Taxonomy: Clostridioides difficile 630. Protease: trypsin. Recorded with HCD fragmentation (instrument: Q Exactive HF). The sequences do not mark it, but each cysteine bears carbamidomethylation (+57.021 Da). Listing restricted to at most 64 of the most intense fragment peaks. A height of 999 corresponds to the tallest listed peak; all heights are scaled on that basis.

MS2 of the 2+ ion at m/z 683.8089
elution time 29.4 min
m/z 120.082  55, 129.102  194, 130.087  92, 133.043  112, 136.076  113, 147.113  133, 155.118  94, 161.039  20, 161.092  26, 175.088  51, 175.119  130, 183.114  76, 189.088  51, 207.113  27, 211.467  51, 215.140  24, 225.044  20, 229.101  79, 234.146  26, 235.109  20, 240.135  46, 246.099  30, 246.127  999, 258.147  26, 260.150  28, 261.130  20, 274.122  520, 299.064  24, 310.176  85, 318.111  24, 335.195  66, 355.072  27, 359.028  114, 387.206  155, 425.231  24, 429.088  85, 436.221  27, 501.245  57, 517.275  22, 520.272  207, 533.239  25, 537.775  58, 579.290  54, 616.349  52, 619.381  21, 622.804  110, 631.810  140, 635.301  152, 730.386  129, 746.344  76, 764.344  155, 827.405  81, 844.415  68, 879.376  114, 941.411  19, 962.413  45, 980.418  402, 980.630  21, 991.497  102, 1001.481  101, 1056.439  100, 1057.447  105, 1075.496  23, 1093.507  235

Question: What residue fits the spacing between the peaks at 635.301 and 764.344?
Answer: Observed 129.043, residue mass 129.043, matched to glutamate (E).

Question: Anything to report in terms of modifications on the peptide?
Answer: Yes, it is modified: deamidation on N7.

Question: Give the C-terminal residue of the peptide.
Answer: Lysine (K).

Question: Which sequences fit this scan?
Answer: CLITDEN(+0.98)GQTSK - 99%

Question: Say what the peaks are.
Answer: [(129.102, "y1-H2O"), (130.087, "y1-NH3"), (133.043, "a1"), (147.113, "y1"), (161.092, "internal-TS-CO"), (189.088, "internal-TS"), (215.140, "internal-IT"), (234.146, "y2"), (246.127, "a2"), (274.122, "b2"), (335.195, "y3"), (387.206, "b3"), (520.272, "y5"), (635.301, "y6"), (746.344, "y7-H2O"), (764.344, "y7"), (879.376, "y8"), (962.413, "y9-H2O"), (980.418, "y9"), (1075.496, "y10-H2O"), (1093.507, "y10")]

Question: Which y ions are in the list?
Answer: y1, y2, y3, y5, y6, y7, y8, y9 and y10.

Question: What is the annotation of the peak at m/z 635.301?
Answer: m/z 635.301 is due to y6, that is, the last 6 residues (NGQTSK), charge 1+.

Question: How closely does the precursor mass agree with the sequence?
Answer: Since the calculated m/z is 683.8114, the error works out to -3.6 ppm.

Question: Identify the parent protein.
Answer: Glutamate synthase (aspB1, Q18C58), residues 413 to 424.